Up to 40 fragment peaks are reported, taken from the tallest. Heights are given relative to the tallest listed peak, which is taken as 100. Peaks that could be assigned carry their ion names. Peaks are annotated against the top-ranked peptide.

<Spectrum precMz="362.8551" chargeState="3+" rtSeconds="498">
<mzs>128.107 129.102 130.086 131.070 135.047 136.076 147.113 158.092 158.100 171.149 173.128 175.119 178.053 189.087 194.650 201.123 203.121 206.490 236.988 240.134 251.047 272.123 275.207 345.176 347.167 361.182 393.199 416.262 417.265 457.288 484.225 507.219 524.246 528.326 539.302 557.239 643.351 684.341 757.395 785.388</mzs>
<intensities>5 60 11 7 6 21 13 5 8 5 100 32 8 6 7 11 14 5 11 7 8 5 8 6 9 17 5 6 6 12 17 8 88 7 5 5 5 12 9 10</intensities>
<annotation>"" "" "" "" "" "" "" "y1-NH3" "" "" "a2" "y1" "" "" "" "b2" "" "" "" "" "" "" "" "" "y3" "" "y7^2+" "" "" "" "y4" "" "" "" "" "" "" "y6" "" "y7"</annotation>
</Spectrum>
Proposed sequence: ISTTSIHGDR
Confidence: 0.99
PTMs: none
Precursor error: -2.8 ppm
Matched intensity: 34%
Backbone bonds with an ion: 6 of 9
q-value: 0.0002
Protein: Probable ATP-dependent RNA helicase DDX4 (DDX4, Q9NQI0)
Residues: 565-574
Organism: Homo sapiens
Residues whose order the peaks leave open: I1-S2, S5-I6, G8-D9

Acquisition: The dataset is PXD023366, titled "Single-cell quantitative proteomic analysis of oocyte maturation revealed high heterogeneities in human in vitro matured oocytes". Sample species: Homo sapiens. The sample was digested using trypsin. Mass spectrometer: Q Exactive HF. Fragmentation method: HCD.